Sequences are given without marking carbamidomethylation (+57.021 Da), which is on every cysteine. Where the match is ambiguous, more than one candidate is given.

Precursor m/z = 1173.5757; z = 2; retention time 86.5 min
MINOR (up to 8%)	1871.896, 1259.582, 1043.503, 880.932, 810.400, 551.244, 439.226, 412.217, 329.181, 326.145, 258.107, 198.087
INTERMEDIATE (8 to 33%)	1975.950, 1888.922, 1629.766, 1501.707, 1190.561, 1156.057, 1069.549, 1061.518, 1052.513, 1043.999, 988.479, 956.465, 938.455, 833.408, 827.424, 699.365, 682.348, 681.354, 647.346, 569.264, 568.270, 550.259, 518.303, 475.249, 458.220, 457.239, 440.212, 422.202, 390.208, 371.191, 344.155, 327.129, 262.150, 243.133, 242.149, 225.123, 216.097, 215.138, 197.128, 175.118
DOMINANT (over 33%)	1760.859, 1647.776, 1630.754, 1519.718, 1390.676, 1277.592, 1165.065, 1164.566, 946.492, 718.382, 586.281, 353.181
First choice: ELQSQIQELSEDLDAEKQSR, firm
Theoretical neutral mass: 2345.1347 Da
Bond coverage: 18 of 19
Source protein: Non-muscle myosin II heavy chain (Q8SWQ7)
Observed mass: 2345.137 Da
Peaks accounted for:
y1	175.118
QS-18 internal	198.087
a2	215.138
QS internal	216.097
b2-18	225.123
LQ internal	242.149
b2	243.133
QE internal	258.107
y2	262.150
QSQ-18 internal	326.145
LQS internal	329.181
QSQ internal	344.155
b3-18	353.181
b3	371.191
y3	390.208
b4-18	440.212
LQSQ internal	457.239
b4	458.220
y4	518.303
b5-18	568.270
b5	586.281
y5	647.346
b6-18	681.354
b6	699.365
y6	718.382
b7-17	810.400
b7	827.424
y7	833.408
y15^2	880.932
b8-18	938.455
y8	946.492
b8	956.465
y17^2	988.479
y9-18	1043.503
y18-17^2	1043.999
y18^2	1052.513
y9	1061.518
b9	1069.549
precursor-18^2	1164.566
precursor-17^2	1165.065
y10	1190.561
y11-18	1259.582
y11	1277.592
y12	1390.676
y13-18	1501.707
y13	1519.718
y14-18	1629.766
y14-17	1630.754
y14	1647.776
y15	1760.859
y16-17	1871.896
y16	1888.922
y17	1975.950

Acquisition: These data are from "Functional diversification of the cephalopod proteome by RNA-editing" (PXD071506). The study covers Homo sapiens and Doryteuthis pealeii. Protein cleavage by trypsin. Run on Orbitrap Exploris 480, fragmented with HCD.